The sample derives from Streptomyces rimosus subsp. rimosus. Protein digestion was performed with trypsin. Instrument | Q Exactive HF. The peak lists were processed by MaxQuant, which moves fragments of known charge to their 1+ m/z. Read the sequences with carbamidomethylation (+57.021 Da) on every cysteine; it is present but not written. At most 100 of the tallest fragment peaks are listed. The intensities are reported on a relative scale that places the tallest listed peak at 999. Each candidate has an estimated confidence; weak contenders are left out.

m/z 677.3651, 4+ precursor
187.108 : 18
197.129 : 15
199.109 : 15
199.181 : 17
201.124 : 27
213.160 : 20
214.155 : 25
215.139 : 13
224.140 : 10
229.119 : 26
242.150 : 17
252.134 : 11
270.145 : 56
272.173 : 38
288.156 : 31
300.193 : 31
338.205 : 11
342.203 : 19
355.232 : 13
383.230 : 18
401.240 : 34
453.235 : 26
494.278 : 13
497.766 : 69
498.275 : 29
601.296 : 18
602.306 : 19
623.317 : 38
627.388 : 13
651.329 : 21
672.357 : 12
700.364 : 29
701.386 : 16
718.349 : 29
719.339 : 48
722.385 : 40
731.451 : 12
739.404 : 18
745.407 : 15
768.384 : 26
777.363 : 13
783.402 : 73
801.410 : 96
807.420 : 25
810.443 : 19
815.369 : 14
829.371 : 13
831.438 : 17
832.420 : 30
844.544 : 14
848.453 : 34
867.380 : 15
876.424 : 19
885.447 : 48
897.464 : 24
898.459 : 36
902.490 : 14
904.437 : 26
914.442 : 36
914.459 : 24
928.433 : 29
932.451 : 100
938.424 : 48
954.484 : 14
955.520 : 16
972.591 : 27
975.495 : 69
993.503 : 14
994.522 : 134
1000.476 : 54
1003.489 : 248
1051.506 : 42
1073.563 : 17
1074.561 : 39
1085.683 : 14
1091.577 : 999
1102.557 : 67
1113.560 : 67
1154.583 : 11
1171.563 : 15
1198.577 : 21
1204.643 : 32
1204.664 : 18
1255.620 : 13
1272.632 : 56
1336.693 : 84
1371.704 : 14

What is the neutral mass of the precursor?
Taking the proton mass 1.00728 off the m/z and then multiplying by 4 gives 2705.431 Da.

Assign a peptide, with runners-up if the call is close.
1. TRDEVVTMAVTSVLIPPSAAGHWLR (near certain)

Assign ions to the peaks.
internal SV (187.11); internal VT (201.12); internal VL (213.16); internal EV (229.12); internal VTS-H2O (270.15); internal VTS (288.16); internal VVT (300.19); internal TSVL (401.24); y9++ (497.77); b5 (601.30); b11++ (602.31); b6 (700.36); y6 (739.40); b7-H2O (783.40); b7 (801.41); y7 (810.44); b16-NH3++ (848.45); y8 (897.46); b8-H2O (914.44); b8 (932.45); a9 (975.50); y9 (994.52); b9 (1003.49); y10-H2O (1073.56); a10 (1074.56); y10 (1091.58); b10 (1102.56); y11 (1204.66); b12-H2O (1272.63); b13-H2O (1371.70)